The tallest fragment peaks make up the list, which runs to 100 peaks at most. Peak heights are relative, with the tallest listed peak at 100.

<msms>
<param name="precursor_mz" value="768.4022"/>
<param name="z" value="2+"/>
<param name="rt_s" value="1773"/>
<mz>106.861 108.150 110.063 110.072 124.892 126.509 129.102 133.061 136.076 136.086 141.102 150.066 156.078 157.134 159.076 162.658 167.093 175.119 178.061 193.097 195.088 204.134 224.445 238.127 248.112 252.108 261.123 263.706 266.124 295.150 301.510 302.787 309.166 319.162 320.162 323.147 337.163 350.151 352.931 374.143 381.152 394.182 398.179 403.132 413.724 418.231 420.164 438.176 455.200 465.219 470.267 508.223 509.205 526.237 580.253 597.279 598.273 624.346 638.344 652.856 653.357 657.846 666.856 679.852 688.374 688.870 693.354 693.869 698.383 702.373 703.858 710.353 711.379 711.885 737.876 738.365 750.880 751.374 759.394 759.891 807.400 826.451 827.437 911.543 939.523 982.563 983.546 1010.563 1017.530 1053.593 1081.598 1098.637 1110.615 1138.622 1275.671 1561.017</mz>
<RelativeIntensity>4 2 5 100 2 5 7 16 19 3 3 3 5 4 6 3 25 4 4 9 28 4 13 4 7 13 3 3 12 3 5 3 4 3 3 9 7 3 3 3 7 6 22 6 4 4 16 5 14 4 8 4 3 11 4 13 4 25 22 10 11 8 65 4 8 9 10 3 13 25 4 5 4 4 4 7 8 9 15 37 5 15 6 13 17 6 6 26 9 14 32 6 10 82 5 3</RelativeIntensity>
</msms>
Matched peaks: 110.072 immonium H, 133.061 y1, 157.134 a2, 167.093 GH-28 internal, 195.088 GH internal, 252.108 GHG internal, 261.123 y3, 266.124 AGH internal, 323.147 AGHG internal, 337.163 AAGH internal, 381.152 y4-17, 398.179 y4, 413.724 b7^2, 438.176 y5-17, 455.200 y5, 470.267 b4, 509.205 y6-17, 526.237 y6, 580.253 y7-17, 597.279 y7, 638.344 b12^2, 657.846 b13-18^2, 666.856 b13^2, 698.383 b6, 702.373 b14^2, 710.353 y8, 759.394 parent-18^2, 759.891 parent-17^2, 939.523 b8, 982.563 a9, 1010.563 b9, 1081.598 b10, 1138.622 b11, 1275.671 b12
Best hit: LAERVEQIAAGHGAN
Reliability: 99%
Other candidates: n/a
Mods: none; Error: +3.0 ppm; Intensity explained: 63%; Backbone bonds with an ion: 10 of 14; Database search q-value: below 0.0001

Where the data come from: This sample is of Streptomyces peucetius subsp. caesius origin. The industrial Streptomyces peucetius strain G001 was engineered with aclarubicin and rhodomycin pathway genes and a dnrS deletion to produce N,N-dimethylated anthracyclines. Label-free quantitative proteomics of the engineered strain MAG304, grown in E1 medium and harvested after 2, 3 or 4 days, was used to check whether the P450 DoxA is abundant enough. Proteolysis was carried out with trypsin. Note that the data were acquired on Q Exactive HF with HCD fragmentation.